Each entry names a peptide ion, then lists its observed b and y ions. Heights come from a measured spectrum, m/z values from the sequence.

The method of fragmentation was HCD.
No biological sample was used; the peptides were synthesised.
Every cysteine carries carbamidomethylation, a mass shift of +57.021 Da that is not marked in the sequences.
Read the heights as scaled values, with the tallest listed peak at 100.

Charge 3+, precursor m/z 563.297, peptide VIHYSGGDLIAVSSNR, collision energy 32
175.119 (8.0) [y1]
281.651 (2.0) [y5++]
289.162 (2.0) [y2]
350.219 (11.0) [b3]
376.194 (13.0) [y3]
415.196 (6.0) [b8++]
463.226 (64.0) [y4]
471.738 (9.0) [b9++]
513.282 (6.0) [b4]
528.280 (3.0) [b10++]
562.294 (55.0) [y5]
563.798 (2.0) [b11++]
600.314 (4.0) [b5]
633.331 (100.0) [y6]
657.336 (2.0) [b6]
714.357 (2.0) [b7]
746.416 (11.0) [y7]
829.384 (64.0) [b8]
942.468 (79.0) [b9]
1055.552 (10.0) [b10]
1126.589 (9.0) [b11]

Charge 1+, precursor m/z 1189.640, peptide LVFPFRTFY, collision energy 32
213.160 (47.4) [b2]
360.228 (15.4) [b3]
586.298 (19.2) [y4]
760.450 (92.3) [b6]
830.420 (100.0) [y6]
861.498 (37.2) [b7]
977.488 (28.2) [y7]
1008.567 (51.3) [b8]

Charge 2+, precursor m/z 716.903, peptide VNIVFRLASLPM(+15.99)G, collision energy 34
214.119 (24.0) [b2]
223.075 (15.0) [y2]
320.127 (100.0) [y3]
327.203 (9.0) [b3]
426.271 (2.0) [b4]
433.212 (4.0) [y4]
729.441 (4.0) [b6]
842.525 (2.0) [b7]
860.466 (2.0) [y8]
913.562 (7.0) [b8]
1000.594 (14.0) [b9]
1007.534 (6.0) [y9]
1106.603 (6.0) [y10]
1113.678 (35.0) [b10]
1219.687 (2.0) [y11]

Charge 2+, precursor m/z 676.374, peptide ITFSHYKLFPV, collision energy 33
215.139 (100.0) [y2]
362.207 (7.0) [y3]
452.258 (3.0) [y7++]
495.774 (4.0) [y8++]
569.308 (3.0) [y9++]
586.298 (5.0) [b5]
603.386 (2.0) [y5]
619.832 (3.0) [y10++]
749.362 (10.0) [b6]
766.450 (3.0) [y6]
877.457 (10.0) [b7]
903.509 (2.0) [y7]
990.541 (14.0) [y8]
1137.609 (17.0) [y9]

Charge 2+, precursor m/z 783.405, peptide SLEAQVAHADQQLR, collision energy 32
175.119 (14.0) [y1]
201.123 (39.0) [b2]
288.203 (4.0) [y2]
330.166 (39.0) [b3]
401.203 (26.0) [b4]
416.262 (4.0) [y3]
434.225 (13.0) [y7++]
469.744 (7.0) [y8++]
519.278 (6.0) [y9++]
529.262 (15.0) [b5]
544.320 (39.0) [y4]
583.307 (10.0) [y10++]
618.826 (29.0) [y11++]
628.330 (10.0) [b6]
639.807 (1.0) [b12++]
659.347 (19.0) [y5]
683.347 (19.0) [y12++]
699.367 (4.0) [b7]
730.384 (42.0) [y6]
739.889 (4.0) [y13++]
836.426 (7.0) [b8]
867.443 (73.0) [y7]
907.463 (4.0) [b9]
938.480 (100.0) [y8]
1022.490 (7.0) [b10]
1037.549 (47.0) [y9]
1150.549 (1.0) [b11]
1165.607 (19.0) [y10]
1236.644 (14.0) [y11]
1278.607 (2.0) [b12]
1365.687 (7.0) [y12]
1391.691 (2.0) [b13]

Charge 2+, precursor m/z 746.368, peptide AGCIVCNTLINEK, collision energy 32
129.066 (5.0) [b2]
147.113 (13.0) [y1]
276.155 (8.0) [y2]
289.096 (100.0) [b3]
390.198 (42.0) [y3]
402.181 (16.0) [b4]
501.249 (5.0) [b5]
503.282 (21.0) [y4]
616.366 (8.0) [y5]
661.280 (2.0) [b6]
717.414 (6.0) [y6]
831.457 (9.0) [y7]
991.488 (25.0) [y8]
1090.556 (20.0) [y9]
1203.640 (5.0) [y10]

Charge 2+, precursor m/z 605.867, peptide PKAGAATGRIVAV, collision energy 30
118.086 (2.0) [y1]
189.123 (5.0) [y2]
226.155 (53.0) [b2]
297.192 (20.0) [b3]
354.214 (3.0) [b4]
405.733 (1.0) [b9++]
425.251 (9.0) [b5]
462.275 (7.0) [b10++]
496.288 (7.0) [b6]
511.809 (30.0) [b11++]
547.327 (27.0) [b12++]
557.341 (46.0) [y12++]
614.398 (6.0) [y6]
715.446 (14.0) [y7]
786.483 (23.0) [y8]
857.520 (9.0) [y9]
914.542 (37.0) [y10]
923.542 (2.0) [b10]
985.579 (100.0) [y11]
1022.611 (3.0) [b11]
1113.674 (4.0) [y12]

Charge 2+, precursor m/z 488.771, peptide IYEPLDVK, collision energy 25
147.113 (2.0) [y1]
246.181 (19.0) [y2]
277.155 (57.0) [b2]
361.208 (4.0) [y3]
406.197 (15.0) [b3]
432.229 (4.0) [y7++]
474.292 (2.0) [y4]
571.345 (75.0) [y5]
700.388 (100.0) [y6]
731.361 (3.0) [b6]
863.451 (59.0) [y7]

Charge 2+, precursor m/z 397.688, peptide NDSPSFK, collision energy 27
147.113 (38.0) [y1]
230.077 (37.0) [b2]
239.637 (13.0) [y4++]
283.153 (4.0) [y5++]
294.181 (46.0) [y2]
317.109 (5.0) [b3]
381.213 (28.0) [y3]
478.266 (100.0) [y4]
565.298 (73.0) [y5]
680.325 (43.0) [y6]

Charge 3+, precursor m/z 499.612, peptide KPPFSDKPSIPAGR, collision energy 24
200.619 (11.9) [y4++]
226.155 (16.4) [b2]
303.178 (1.5) [y3]
349.203 (40.3) [y7++]
400.230 (73.1) [y4]
400.719 (3.0) [b7++]
413.251 (6.0) [y8++]
449.245 (4.5) [b8++]
470.276 (3.0) [b4]
492.761 (3.0) [b9++]
513.314 (6.0) [y5]
514.280 (3.0) [y10++]
549.303 (25.4) [b10++]
557.308 (1.5) [b5]
587.814 (4.5) [y11++]
600.346 (9.0) [y6]
636.341 (100.0) [y12++]
672.335 (14.9) [b6]
684.867 (77.6) [y13++]
697.399 (19.4) [y7]
800.430 (16.4) [b7]
825.494 (1.5) [y8]
1097.599 (3.0) [b10]

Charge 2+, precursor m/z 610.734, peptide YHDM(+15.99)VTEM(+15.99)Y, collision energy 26
182.081 (54.0) [y1]
301.130 (29.0) [b2]
329.117 (76.0) [y2]
416.156 (7.0) [b3]
446.679 (24.0) [b7++]
458.159 (14.0) [y3]
520.197 (31.0) [b8++]
559.207 (11.0) [y4]
563.192 (20.0) [b4]
662.260 (68.0) [b5]
763.308 (39.0) [b6]
892.351 (100.0) [b7]
1039.386 (56.0) [b8]

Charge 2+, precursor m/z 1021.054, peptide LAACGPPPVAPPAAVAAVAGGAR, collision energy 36
175.119 (4.0) [y1]
185.128 (5.0) [b2]
256.166 (1.0) [b3]
360.199 (3.0) [y4]
431.236 (4.0) [y5]
505.791 (2.0) [y12++]
530.305 (2.0) [y6]
554.317 (12.0) [y13++]
570.270 (2.0) [b6]
601.342 (3.0) [y7]
667.323 (2.0) [b7]
672.379 (4.0) [y8]
736.423 (17.0) [y17++]
771.447 (2.0) [y9]
784.949 (5.0) [y18++]
842.484 (4.0) [y10]
863.444 (2.0) [b9]
913.521 (2.0) [y11]
1010.574 (11.0) [y12]
1107.627 (100.0) [y13]
1178.664 (28.0) [y14]
1277.732 (4.0) [y15]
1374.785 (24.0) [y16]
1471.838 (32.0) [y17]
1568.891 (8.0) [y18]
1625.912 (5.0) [y19]

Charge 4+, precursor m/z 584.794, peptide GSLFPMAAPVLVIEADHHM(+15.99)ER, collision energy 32
145.061 (3.0) [b2]
175.119 (11.0) [y1]
258.145 (45.0) [b3]
304.162 (5.0) [y2]
363.161 (13.0) [y5++]
405.213 (12.0) [b4]
420.674 (4.0) [y6++]
451.197 (9.0) [y3]
456.193 (12.0) [y7++]
502.266 (3.0) [b5]
520.714 (21.0) [y8++]
521.265 (16.0) [y13+++]
577.256 (69.0) [y9++]
588.256 (19.0) [y4]
626.791 (52.0) [y10++]
633.307 (6.0) [b6]
644.654 (39.0) [y17+++]
683.333 (75.0) [y11++]
704.344 (5.0) [b7]
725.315 (15.0) [y5]
732.867 (13.0) [y12++]
775.381 (5.0) [b8]
781.393 (100.0) [y13++]
816.912 (25.0) [y14++]
840.342 (14.0) [y6]
852.430 (65.0) [y15++]
911.379 (18.0) [y7]
917.951 (29.0) [y16++]
971.502 (3.0) [b10]
1040.421 (24.0) [y8]
1153.505 (25.0) [y9]
1252.574 (10.0) [y10]
1365.658 (4.0) [y11]